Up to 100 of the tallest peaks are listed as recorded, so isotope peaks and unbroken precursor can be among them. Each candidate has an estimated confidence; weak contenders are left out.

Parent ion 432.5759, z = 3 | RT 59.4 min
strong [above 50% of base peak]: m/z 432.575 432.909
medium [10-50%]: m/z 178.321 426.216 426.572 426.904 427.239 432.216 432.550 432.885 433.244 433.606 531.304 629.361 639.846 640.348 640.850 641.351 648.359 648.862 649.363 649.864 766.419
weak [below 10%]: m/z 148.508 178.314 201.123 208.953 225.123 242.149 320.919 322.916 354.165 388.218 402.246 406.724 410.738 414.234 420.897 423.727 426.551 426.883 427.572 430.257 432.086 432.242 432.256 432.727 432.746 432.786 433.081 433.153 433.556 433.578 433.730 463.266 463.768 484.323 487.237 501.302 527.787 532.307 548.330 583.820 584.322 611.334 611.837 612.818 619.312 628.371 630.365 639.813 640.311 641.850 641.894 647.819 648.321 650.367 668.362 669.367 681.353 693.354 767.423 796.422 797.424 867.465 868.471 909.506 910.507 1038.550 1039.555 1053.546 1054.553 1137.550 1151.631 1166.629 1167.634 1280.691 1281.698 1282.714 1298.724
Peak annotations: 406.724 -> y6^2+; 463.266 -> y7^2+; 527.787 -> y8^2+; 430.257 -> z3; 531.304 -> z4; 668.362 -> z5; 796.422 -> z6; 909.506 -> z7; 1038.550 -> z8; 1151.631 -> z9; 242.149 -> b2; 388.218 -> c3; 501.302 -> c4; 766.419 -> c6; 867.465 -> c7; 1053.546 -> c8; 1166.629 -> c9; 583.820 -> c9^2+; 669.367 -> z5+1; 797.424 -> z6+1; 910.507 -> z7+1; 1039.555 -> z8+1; 225.123 -> b2-17; 354.165 -> b3-17; 426.572 -> precursor-18^3+; 432.575 -> precursor^3+; 648.359 -> precursor^2+; 426.904 -> precursor-18^3+ iso1; 427.239 -> precursor-18^3+ iso2; 427.572 -> precursor-18^3+ iso3; 463.768 -> y7^2+ iso1; 532.307 -> z4 iso1; 767.423 -> c6 iso1; 868.471 -> c7 iso1; 1054.553 -> c8 iso1; 1167.634 -> c9 iso1
Likeliest peptide: QLELQHTWLK, confident
Modifications: none
Molecular formula: C60H94N16O16
Error: +1.9 ppm
Cleavages seen: 9 of 9
Precursor neutral mass: 1294.706 Da

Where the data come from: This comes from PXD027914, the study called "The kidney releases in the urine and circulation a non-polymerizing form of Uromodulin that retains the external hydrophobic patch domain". Recorded for this sample: organism: Homo sapiens; method: Orbitrap Fusion Lumos, trypsin digest, EThcD. The peptides result from digestion with trypsin. Dissociation method: EThcD.